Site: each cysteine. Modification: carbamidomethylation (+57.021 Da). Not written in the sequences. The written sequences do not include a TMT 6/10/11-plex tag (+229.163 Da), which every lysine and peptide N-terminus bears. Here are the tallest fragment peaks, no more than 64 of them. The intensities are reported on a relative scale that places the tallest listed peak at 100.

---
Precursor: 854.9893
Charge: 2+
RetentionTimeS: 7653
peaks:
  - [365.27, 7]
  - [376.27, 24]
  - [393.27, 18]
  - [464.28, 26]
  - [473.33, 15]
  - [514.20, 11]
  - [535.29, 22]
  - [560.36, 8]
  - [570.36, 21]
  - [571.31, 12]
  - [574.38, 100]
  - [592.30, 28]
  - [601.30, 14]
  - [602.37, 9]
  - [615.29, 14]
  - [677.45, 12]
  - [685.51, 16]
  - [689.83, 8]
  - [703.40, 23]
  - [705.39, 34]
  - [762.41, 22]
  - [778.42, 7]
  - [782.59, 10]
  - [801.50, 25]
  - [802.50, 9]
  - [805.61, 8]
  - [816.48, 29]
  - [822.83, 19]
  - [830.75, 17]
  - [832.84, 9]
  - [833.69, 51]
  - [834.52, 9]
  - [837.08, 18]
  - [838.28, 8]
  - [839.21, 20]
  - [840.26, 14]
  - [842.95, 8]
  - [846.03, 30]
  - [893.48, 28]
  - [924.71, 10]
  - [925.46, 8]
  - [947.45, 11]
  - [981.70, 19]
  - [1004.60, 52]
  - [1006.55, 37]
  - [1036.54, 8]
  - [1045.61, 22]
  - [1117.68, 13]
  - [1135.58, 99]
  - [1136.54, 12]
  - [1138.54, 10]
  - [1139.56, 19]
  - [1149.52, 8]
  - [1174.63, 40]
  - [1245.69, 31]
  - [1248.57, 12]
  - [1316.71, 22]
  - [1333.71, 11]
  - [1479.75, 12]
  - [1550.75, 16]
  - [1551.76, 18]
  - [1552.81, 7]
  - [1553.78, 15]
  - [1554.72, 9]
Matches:
#1 YAAGLGMLEPTK, probability 99%
Modified residues: only the fixed ones | Calculated mass: 1707.9635 Da | Mass error: +0.3 ppm | Intensity explained: 57% | Cleavages seen: 10 of 11 | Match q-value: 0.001 | Source protein: Aftiphilin (AFTPH, Q6ULP2) | Location: 753-764 | Precursor neutral mass: 1707.964 Da | Termini: one end was not made by the enzyme | Order not shown by the fragments: P10-T11
Ions assigned: 365.27 -> a1+ | 376.27 -> y1+ | 393.27 -> b1+ | 464.28 -> b2+ | 535.29 -> b3+ | 574.38 -> y3+ | 592.30 -> b4+ | 677.45 -> a5+ | 703.40 -> y4+ | 705.39 -> b5+ | 762.41 -> b6+ | 816.48 -> y5+ | 846.03 -> prec-H2O++ | 893.48 -> b7+ | 947.45 -> y6+ | 1004.60 -> y7+ | 1006.55 -> b8+ | 1117.68 -> y8+ | 1135.58 -> b9+ | 1136.54 -> b9+ isotope | 1174.63 -> y9+ | 1245.69 -> y10+ | 1316.71 -> y11+ | 1333.71 -> b11+

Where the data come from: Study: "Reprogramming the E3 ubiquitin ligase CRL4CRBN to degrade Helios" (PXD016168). The sample derives from Homo sapiens. Digestion protease: trypsin. Data were collected with CID fragmentation on Orbitrap Fusion Lumos. The fragment scans are low resolution (about ±0.5 m/z).